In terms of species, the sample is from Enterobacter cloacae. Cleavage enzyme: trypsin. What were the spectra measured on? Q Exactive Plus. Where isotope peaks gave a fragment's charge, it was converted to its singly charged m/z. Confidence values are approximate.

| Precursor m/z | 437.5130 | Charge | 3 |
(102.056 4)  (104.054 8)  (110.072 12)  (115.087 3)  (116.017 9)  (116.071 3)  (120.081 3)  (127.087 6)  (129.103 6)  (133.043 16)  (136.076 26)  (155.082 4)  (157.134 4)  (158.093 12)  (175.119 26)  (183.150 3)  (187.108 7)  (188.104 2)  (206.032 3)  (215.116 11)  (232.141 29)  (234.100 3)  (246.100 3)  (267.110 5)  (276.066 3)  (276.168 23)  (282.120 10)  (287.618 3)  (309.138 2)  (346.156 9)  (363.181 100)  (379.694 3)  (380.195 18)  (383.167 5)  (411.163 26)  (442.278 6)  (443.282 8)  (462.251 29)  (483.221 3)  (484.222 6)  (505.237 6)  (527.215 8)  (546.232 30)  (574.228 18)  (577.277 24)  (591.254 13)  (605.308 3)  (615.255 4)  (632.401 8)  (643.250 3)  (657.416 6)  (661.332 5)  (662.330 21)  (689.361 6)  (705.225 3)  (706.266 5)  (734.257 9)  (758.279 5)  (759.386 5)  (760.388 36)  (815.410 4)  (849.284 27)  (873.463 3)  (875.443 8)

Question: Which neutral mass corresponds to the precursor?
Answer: From (m/z − 1.00728) × 3 we get 1309.517 Da.

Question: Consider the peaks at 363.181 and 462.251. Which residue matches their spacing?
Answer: Subtraction gives 99.070, which matches the residue mass of valine (V) (99.068).

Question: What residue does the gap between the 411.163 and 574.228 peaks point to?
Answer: The step is 163.065; tyrosine (Y) has residue mass 163.063 and matches it.

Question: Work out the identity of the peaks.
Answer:
m/z 102.056: imm. E
m/z 104.054: imm. M
m/z 110.072: imm. H
m/z 133.043: imm. C(cam)
m/z 136.076: imm. Y
m/z 158.093: y1-NH3
m/z 175.119: y1
m/z 215.116: y2-NH3
m/z 232.141: y2
m/z 267.110: HE internal
m/z 276.066: C[+57.0215]D internal
m/z 282.120: b3
m/z 287.618: b5²⁺
m/z 346.156: y3-NH3
m/z 363.181: y3
m/z 383.167: a4
m/z 411.163: b4
m/z 462.251: y4
m/z 546.232: a5
m/z 574.228: b5
m/z 577.277: y5
m/z 706.266: a6
m/z 734.257: b6
m/z 849.284: b7

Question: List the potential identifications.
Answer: GSHEYC[+57.0215]DVMGR
Confidence in the match: 0.99

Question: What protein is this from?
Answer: 2-amino-3-ketobutyrate coenzyme A ligase (kbl, A0AB37VJM0), residues 224 to 234 (shared; other genes: 1).

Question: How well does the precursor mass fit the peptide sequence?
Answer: Theoretical m/z 437.5133; mass error -0.6 ppm.

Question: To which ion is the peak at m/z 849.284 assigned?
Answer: m/z 849.284 is assigned as b7, that is, the first 7 residues (GSHEYCD), charge 1+.

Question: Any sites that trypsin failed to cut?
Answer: It has none.